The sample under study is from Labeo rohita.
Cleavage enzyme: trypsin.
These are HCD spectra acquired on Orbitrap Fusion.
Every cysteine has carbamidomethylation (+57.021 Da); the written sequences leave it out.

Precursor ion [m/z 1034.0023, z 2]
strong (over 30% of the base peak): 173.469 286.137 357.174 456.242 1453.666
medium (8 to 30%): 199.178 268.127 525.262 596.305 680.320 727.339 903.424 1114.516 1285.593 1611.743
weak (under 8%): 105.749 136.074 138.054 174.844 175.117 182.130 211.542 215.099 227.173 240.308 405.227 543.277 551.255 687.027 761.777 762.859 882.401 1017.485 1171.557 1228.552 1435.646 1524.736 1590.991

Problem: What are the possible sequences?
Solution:
1) [+42.0106]-ATAAVSAPAGGGPNPGSGAEMVR | 0.99

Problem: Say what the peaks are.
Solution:
y1: 175.117
b2: 215.099
b3-H2O: 268.127
b3: 286.137
b4: 357.174
y3: 405.227
b5: 456.242
b6-H2O: 525.262
b6: 543.277
b7-H2O: 596.305
y16²⁺: 727.339
y17²⁺: 762.859
y9: 903.424
y10: 1017.485
y11: 1114.516
y12: 1171.557
y13: 1228.552
y14: 1285.593
y16-H2O: 1435.646
y16: 1453.666
y17: 1524.736
y18: 1611.743

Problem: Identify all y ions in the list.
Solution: y1, y3, y9, y10, y11, y12, y13, y14, y16, y17 and y18.

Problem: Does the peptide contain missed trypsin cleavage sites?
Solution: None were missed.

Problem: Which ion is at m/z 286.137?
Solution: It is b3 at m/z 286.137: the first 3 residues (ATA), charge 1+.

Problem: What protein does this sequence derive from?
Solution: Mitogen-activated protein kinase (ROHU_017452, A0A498LFW3), residues 2 to 24.